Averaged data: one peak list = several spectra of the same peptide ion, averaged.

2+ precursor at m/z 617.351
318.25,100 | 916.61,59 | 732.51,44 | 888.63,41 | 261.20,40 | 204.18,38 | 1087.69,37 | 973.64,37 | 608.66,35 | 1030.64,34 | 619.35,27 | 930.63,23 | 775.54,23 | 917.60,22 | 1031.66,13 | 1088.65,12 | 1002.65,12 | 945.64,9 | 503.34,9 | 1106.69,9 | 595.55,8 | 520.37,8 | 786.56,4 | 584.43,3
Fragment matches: [(204.18, "y2 +GK"), (261.20, "y3 +G"), (318.25, "y4 +G"), (930.63, "y10"), (520.37, "b4"), (619.35, "b5 +V"), (732.51, "b6 +L"), (916.61, "b8 +AL"), (973.64, "b9 +G"), (1030.64, "b10 +G"), (1087.69, "b11 +G"), (503.34, "b4-NH3"), (786.56, "b7-NH3"), (775.54, "a7"), (945.64, "a9"), (1002.65, "a10"), (608.66, "p-H2O^2"), (917.60, "b8 M+1"), (1031.66, "b10 M+1"), (1088.65, "b11 M+1")]
Rank 1: FRDTVLALGGGK (prob. 0.99)
Modifications: none | Formula: C55H92N16O16 | Theoretical neutral mass: 1232.6877 Da | Cleavages seen: 8 of 11 | Order not shown by the fragments: F1-R2, D3-T4, A7-L8

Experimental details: Species of origin: Zea mays. Precursors were fragmented using HCD. Fragment masses are of low resolution, good to about 0.5 m/z.